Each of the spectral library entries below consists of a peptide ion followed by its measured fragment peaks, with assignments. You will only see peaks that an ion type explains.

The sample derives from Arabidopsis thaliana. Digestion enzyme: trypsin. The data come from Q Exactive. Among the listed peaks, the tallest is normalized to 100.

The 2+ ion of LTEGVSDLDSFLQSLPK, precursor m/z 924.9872
401.201 6 <b4>
444.284 5 <y4>
482.263 5 <b5-H2O>
572.338 4 <y5>
919.527 14 <y8>
1034.550 22 <y9>
1147.648 8 <y10>
1262.649 8 <y11>
1349.698 100 <y12>
1505.787 12 <y14>
Estimated probability: 0.99

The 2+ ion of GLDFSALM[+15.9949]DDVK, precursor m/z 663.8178
559.276 11 <y5-CH4SO>
623.271 24 <y5>
672.361 17 <y6-CH4SO>
736.362 37 <y6>
743.400 22 <y7-CH4SO>
807.395 49 <y7>
830.427 49 <y8-CH4SO>
894.427 100 <y8>
977.497 20 <y9-CH4SO>
1041.492 37 <y9>
1092.526 33 <y10-CH4SO>
1156.523 47 <y10>
Estimated probability: 0.99

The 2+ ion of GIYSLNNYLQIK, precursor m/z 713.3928
501.345 24 <y4>
664.406 18 <y5>
778.454 27 <y6>
875.466 12 <y7-NH3>
892.492 87 <y7>
1005.576 51 <y8>
1075.570 14 <y9-NH3>
1092.607 100 <y9>
1237.649 16 <y10-H2O>
1255.671 52 <y10>
Estimated probability: 0.99